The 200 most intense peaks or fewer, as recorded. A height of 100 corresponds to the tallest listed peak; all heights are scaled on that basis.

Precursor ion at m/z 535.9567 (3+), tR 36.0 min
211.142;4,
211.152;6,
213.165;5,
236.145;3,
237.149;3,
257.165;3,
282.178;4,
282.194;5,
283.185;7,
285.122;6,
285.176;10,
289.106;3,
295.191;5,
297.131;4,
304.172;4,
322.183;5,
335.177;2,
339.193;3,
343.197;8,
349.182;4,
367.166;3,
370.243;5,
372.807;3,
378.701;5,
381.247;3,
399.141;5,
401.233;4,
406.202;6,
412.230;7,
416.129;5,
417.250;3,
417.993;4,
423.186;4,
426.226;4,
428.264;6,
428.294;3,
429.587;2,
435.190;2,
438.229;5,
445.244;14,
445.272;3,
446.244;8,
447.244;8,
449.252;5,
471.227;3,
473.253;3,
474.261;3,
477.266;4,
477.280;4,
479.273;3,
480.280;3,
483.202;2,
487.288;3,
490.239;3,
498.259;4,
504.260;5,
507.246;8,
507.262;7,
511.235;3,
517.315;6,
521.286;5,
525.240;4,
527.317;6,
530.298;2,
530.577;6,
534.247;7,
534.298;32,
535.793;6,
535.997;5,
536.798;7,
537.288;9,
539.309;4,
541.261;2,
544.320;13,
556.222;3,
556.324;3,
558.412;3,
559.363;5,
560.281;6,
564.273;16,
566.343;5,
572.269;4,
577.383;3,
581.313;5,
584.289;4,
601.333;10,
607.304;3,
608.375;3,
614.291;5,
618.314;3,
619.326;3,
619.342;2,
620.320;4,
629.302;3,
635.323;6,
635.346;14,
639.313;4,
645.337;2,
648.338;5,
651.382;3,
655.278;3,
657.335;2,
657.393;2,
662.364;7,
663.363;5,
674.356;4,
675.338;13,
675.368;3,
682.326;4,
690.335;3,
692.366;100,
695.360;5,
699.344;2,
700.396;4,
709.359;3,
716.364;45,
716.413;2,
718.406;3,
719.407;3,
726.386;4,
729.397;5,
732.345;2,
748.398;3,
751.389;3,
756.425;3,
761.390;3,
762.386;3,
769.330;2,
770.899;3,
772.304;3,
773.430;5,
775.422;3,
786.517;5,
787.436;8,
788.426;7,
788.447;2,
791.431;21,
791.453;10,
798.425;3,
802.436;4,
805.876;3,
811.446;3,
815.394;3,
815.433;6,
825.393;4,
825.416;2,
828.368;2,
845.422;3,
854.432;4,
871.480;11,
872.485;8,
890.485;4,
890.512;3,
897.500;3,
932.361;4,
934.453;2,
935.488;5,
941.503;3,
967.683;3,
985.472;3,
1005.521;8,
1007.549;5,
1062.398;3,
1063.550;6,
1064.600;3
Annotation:
  211.142 b2
  282.178 b3
  417.250 a4
  445.244 b4
  446.244 b4 13C
  477.280 y4
  534.298 y5
  544.320 b5
  581.313 y12 2+
  601.333 b6
  618.314 y6-NH3
  635.346 y6
  674.356 y7-H2O
  675.338 y7-NH3
  692.366 y7
  716.364 b7
  773.430 y8-H2O
  787.436 a8
  791.431 y8
  815.433 b8
  890.512 y9
  1005.521 y10
ID: PLAYVGDVVGTGSSRK
Probability: 0.99
Calculated mass: 1604.8522 Da
Matched intensity: 35%
Cleavages seen: 11 of 15
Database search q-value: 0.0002
From protein: Aconitate hydratase B (acnB, P36683)
Observed mass: 1604.848 Da
Cleavage: one end was not made by the enzyme
Stretches of unproven order: P1-L2, S13-K16

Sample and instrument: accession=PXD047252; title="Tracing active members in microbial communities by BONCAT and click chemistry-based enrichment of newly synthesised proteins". The study's record names Saccharomyces cerevisiae and Escherichia coli str. K-12 substr. W3110. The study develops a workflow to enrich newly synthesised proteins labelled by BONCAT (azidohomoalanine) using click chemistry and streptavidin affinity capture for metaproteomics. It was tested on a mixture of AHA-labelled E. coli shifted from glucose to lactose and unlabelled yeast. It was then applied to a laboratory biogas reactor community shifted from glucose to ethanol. Recorded for this sample: extract: newly synthesised protein eluate (amino acid-blocked streptavidin beads). The peptides come from proteins digested with trypsin. Acquisition instrument: Bruker Daltonics timsTOF series.